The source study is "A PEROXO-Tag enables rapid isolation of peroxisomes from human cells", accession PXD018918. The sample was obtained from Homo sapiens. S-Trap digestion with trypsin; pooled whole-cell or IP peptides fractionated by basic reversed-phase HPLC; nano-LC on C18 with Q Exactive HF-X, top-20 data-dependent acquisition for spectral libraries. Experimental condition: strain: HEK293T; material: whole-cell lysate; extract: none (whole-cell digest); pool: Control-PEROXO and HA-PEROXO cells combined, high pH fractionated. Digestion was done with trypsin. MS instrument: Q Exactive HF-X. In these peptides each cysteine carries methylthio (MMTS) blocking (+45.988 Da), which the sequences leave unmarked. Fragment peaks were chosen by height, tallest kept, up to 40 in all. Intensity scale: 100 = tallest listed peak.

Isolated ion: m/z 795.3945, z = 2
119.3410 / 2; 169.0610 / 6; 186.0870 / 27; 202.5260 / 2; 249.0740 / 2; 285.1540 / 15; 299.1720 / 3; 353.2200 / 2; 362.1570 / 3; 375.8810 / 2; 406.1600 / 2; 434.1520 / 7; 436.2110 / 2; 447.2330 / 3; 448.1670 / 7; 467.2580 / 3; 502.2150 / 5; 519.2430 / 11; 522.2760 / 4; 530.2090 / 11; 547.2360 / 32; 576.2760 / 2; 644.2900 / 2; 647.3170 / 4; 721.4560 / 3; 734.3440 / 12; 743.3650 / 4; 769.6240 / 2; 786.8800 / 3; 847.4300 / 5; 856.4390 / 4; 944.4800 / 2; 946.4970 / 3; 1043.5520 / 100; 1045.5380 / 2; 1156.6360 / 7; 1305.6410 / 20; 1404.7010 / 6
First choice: GQVCLPVISAENWK (99%)
Mods: only the fixed ones | Elemental formula: C70H112N18O20S2 | Calculated mass: 1588.7742 Da | Share of listed intensity explained: 89% | Bond coverage: 10 of 13 | Precursor neutral mass: 1588.774 Da | Order not shown by the fragments: G1-Q2, N12-K14
Peak assignments:
1043.5520 y9
547.2360 b5
186.0870 b2
1305.6410 y11
285.1540 b3
734.3440 y6
530.2090 b5-17
519.2430 a5
434.1520 b4
1156.6360 y10
169.0610 b2-17
1404.7010 y12
847.4300 y7
522.2760 y9(2+)
856.4390 b8
647.3170 y5
743.3650 b7
786.8800 precursor-17(2+)
362.1570 int(VCL)
946.4970 y8
447.2330 y3
249.0740 int(VC)
576.2760 y4
406.1600 a4
644.2900 b6